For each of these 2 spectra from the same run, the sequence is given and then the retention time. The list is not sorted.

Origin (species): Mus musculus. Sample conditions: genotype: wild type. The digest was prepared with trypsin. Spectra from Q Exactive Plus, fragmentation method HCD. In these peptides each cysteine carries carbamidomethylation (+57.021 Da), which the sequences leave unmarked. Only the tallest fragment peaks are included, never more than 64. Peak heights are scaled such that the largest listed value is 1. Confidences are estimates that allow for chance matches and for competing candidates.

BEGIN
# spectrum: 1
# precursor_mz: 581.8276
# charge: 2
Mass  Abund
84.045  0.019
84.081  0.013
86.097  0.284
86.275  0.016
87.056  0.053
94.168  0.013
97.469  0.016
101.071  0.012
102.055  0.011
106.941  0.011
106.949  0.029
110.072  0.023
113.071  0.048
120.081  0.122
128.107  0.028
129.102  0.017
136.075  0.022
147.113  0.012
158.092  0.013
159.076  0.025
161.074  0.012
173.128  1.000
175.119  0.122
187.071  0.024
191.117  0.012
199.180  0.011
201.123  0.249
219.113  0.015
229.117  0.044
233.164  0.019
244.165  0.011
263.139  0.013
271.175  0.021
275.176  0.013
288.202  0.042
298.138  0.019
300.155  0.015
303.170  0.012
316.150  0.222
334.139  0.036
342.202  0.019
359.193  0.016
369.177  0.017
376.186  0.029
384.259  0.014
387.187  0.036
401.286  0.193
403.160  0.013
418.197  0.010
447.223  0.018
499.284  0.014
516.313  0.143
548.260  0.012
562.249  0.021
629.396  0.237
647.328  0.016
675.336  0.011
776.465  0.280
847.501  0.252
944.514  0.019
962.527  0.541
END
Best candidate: SLDAFLDLIR
Conf.: 99%
Peak labels: immonium L/I (86.097), immonium F (120.081), y(1)-NH3 (158.092), internal-DA-CO (159.076), a(2) (173.128), y(1) (175.119), internal-DA (187.071), internal-AF-CO (191.117), b(2) (201.123), internal-AF (219.113), internal-LD (229.117), y(2)-NH3 (271.175), y(2) (288.202), b(3)-H2O (298.138), internal-LDA (300.155), b(3) (316.150), internal-DAF (334.139), internal-LDL (342.202), a(4) (359.193), b(4)-H2O (369.177), internal-FLD (376.186), y(3)-NH3 (384.259), b(4) (387.187), y(3) (401.286), internal-LDAF (447.223), y(4)-NH3 (499.284), y(4) (516.313), y(5) (629.396), y(6) (776.465), y(7) (847.501), y(8)-H2O (944.514), y(8) (962.527)
Eluted at 156.9 min

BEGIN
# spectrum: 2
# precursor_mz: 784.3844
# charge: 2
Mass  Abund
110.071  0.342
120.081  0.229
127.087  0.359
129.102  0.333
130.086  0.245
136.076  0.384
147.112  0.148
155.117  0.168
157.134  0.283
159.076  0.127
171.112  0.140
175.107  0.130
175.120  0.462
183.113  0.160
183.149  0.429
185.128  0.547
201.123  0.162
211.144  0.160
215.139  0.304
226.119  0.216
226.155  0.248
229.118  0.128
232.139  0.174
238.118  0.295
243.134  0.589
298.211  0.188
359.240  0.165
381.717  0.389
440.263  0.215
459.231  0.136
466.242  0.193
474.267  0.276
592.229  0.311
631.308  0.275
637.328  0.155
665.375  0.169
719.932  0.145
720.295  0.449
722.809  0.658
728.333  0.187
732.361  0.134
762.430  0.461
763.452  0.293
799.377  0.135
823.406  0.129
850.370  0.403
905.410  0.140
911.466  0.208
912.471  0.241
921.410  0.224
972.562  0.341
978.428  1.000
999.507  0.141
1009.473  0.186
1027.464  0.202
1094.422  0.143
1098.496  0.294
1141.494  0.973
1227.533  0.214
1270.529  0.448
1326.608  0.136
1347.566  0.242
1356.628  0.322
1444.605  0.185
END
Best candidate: LALEYGASCEDIAR
Conf.: 90%
Peak labels: immonium Y (136.076), a(2) (157.134), y(1) (175.120), b(2) (185.128), b(3) (298.211), y(3) (359.240), y(4) (474.267), y(7) (850.370), y(8) (921.410), y(9) (978.428), y(10) (1141.494), y(11) (1270.529)
Eluted at 86.5 min